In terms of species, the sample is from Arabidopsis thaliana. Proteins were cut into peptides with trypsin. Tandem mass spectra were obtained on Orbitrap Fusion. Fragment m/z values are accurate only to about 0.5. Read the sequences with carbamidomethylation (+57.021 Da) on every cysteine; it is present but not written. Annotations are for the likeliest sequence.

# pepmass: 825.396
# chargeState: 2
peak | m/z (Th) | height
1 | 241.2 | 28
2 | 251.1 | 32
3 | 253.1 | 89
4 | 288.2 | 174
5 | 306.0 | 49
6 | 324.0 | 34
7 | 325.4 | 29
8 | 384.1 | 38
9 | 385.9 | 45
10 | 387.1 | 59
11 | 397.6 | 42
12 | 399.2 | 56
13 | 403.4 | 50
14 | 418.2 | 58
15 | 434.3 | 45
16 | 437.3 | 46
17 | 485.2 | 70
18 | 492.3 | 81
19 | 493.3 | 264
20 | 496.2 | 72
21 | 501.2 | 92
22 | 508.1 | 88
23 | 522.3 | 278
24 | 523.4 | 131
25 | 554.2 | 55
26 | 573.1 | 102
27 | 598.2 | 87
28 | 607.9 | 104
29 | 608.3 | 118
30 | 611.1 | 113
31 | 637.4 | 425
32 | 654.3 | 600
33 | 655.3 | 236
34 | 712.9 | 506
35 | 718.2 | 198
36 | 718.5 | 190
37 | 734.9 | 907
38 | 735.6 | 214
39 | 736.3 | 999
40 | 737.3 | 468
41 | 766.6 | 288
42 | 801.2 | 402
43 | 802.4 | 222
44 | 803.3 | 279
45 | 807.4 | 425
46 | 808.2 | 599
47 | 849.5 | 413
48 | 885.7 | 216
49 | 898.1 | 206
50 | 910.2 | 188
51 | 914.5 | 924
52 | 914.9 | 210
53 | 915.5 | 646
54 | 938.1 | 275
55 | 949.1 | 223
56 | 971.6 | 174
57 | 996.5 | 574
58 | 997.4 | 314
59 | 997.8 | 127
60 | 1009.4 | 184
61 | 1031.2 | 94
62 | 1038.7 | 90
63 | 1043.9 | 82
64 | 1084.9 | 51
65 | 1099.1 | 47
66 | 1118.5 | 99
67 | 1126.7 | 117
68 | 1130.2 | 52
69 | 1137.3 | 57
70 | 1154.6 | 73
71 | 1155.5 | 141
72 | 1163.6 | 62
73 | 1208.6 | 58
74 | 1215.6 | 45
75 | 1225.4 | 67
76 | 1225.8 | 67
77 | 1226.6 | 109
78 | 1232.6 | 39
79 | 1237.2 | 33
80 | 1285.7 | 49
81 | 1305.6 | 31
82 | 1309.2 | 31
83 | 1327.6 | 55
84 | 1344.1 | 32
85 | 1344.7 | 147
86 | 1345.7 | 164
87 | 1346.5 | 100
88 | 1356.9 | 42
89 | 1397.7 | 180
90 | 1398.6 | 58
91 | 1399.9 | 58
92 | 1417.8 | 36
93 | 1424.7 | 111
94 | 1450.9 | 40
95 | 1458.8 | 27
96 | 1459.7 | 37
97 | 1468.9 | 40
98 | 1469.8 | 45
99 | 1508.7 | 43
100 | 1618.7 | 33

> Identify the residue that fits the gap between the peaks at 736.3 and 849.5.
Here the gap is 113.2, a match for leucine or isoleucine (L/I) with its residue mass of 113.1.

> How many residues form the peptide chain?
Residues: 16.

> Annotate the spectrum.
| m/z | ion |
|---|---|
| 253.1 | y2 +AY |
| 324.0 | y3 +A |
| 496.2 | y5 +AT |
| 654.3 | y7 +GT |
| 801.2 | y8 +F |
| 914.5 | y9 +L |
| 1118.5 | y11 +GF |
| 1344.7 | y13 +PE |
| 736.3 | b7 |
| 849.5 | b8 +L |
| 996.5 | b9 +F |
| 1154.6 | b11 +GT |
| 1397.7 | b14 +ATA |
| 288.2 | b3-H2O |
| 655.3 | y7+i |
| 737.3 | b7+i |
| 997.4 | b9+i |
| 1398.6 | b14+i |

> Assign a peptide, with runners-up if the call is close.
ASFPEGFLFGTATAAY (confident, 99%)